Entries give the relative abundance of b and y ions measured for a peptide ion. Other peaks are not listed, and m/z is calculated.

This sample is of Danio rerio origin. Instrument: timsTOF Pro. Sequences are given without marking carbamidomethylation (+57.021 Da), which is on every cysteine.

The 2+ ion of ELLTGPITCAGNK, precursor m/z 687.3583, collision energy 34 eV
243.134 147 b2
318.177 819 y3
356.218 590 b3
389.214 672 y4
457.266 901 b4
514.287 426 b5
549.245 360 y5
611.340 377 b6
650.293 934 y6
724.424 524 b7
763.377 147 y7
860.429 180 y8
917.451 147 y9
1018.499 393 y10
1131.583 377 y11
1227.604 999 b12

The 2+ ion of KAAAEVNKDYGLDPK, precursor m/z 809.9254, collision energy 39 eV
244.166 999 y2
271.176 483 b3
342.214 933 b4
359.193 241 y3
471.256 933 b5
472.277 110 y4
529.298 296 y5
570.325 417 b6
684.367 406 b7
692.361 252 y6
807.388 439 y7
812.462 483 b8
927.489 121 b9
935.483 417 y8
1049.526 329 y9
1090.553 241 b10
1148.595 351 y10
1277.637 241 y11
1375.685 274 b13

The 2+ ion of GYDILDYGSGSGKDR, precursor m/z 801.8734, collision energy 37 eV
336.119 999 b3
449.203 615 b4
475.262 605 y4
562.287 298 b5
562.294 336 y5
619.316 519 y6
677.314 557 b6
706.348 317 y7
763.369 259 y8
840.377 279 b7
926.433 192 y9
984.431 375 b9
1041.452 403 b10
1041.460 202 y10
1154.544 375 y11

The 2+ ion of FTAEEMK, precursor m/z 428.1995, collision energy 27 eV
249.123 34 b2
278.153 405 y2
320.160 14 b3
407.196 408 y3
449.203 30 b4
536.238 281 y4
578.246 14 b5
607.276 941 y5
708.323 999 y6

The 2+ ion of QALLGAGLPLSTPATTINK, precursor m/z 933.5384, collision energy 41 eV
200.103 218 b2
261.156 185 y2
313.187 999 b3
374.240 141 y3
426.271 574 b4
475.287 329 y4
483.293 278 b5
554.330 229 b6
576.335 326 y5
611.351 300 b7
647.372 148 y6
724.435 148 b8
744.425 92 y7
821.488 141 b9
845.473 196 y8
932.505 244 y9
934.572 359 b10
1021.604 133 b11
1045.589 74 y10
1142.642 126 y11
1255.726 44 y12
1312.747 67 y13
1440.806 85 y15

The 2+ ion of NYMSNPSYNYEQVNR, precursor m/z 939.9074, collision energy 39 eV
278.114 558 b2
289.162 488 y2
388.230 895 y3
409.154 651 b3
496.186 256 b4
516.289 105 y4
610.229 488 b5
645.331 441 y5
707.282 290 b6
794.314 999 b7
808.395 476 y6
922.438 465 y7
1071.420 372 b9
1085.501 105 y8
1172.533 221 y9
1269.586 488 y10
1470.661 105 y12

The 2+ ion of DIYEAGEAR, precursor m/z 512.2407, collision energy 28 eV
229.118 510 b2
246.156 265 y2
375.199 196 y3
392.182 440 b3
432.220 629 y4
503.257 328 y5
521.224 161 b4
632.300 384 y6
649.283 168 b6
778.325 70 b7
795.363 999 y7

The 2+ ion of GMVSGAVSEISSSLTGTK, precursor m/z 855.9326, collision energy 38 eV
189.069 79 b2
248.160 79 y2
288.138 229 b3
305.182 154 y3
375.170 175 b4
406.230 330 y4
432.191 39 b5
503.228 999 b6
519.314 365 y5
602.297 795 b7
606.346 204 y6
689.329 222 b8
693.378 551 y7
780.410 680 y8
818.371 226 b9
893.494 279 y9
931.455 240 b10
1018.487 97 b11
1022.536 326 y10
1105.519 32 b12
1109.568 823 y11
1192.551 36 b13
1208.637 100 y12
1279.674 165 y13
1336.695 147 y14
1406.683 36 b15
1423.728 132 y15

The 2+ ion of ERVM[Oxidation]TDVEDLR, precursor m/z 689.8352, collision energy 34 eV
288.203 999 y2
403.230 241 y3
532.273 168 y4
631.341 142 y5
746.368 80 y6
748.329 73 b6
847.398 80 b7
847.416 191 y7
976.440 34 b8
1091.467 80 b9

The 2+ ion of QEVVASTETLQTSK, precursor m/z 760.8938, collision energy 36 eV
258.108 570 b2
335.193 289 y3
357.177 999 b3
456.245 264 b4
463.251 751 y4
527.282 405 b5
576.335 281 y5
614.314 91 b6
677.383 281 y6
715.362 74 b7
806.425 91 y7
907.473 314 y8
945.452 396 b9
994.505 405 y9
1065.542 454 y10
1164.611 264 y11
1263.679 74 y12
1392.722 330 y13

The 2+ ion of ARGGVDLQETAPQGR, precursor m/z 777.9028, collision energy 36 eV
228.146 645 b2
285.167 327 b3
441.257 82 b5
457.252 400 y4
528.289 209 y5
556.284 999 b6
629.337 345 y6
669.368 91 b7
758.379 309 y7
797.426 363 b8
886.438 390 y8
926.469 300 b9
999.522 390 y9
1098.554 309 b11
1114.549 218 y10

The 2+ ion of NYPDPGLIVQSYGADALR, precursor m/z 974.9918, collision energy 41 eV
278.114 876 b2
359.240 234 y3
375.166 999 b3
474.267 407 y4
490.193 444 b4
545.304 284 y5
587.246 444 b5
602.326 715 y6
644.267 222 b6
757.352 284 b7
765.389 567 y7
852.421 469 y8
870.436 679 b8
969.504 123 b9
980.480 432 y9
1079.548 136 y10
1097.563 136 b10
1192.632 271 y11
1459.790 259 y14

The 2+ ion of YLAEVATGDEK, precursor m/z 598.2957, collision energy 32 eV
276.155 353 y2
277.155 326 b2
348.192 407 b3
391.182 105 y3
448.204 326 y4
477.234 33 b4
549.251 975 y5
576.303 185 b5
620.289 999 y6
647.340 27 b6
719.357 281 y7
748.388 30 b7
848.400 374 y8
919.437 536 y9
920.436 78 b9
1032.521 78 y10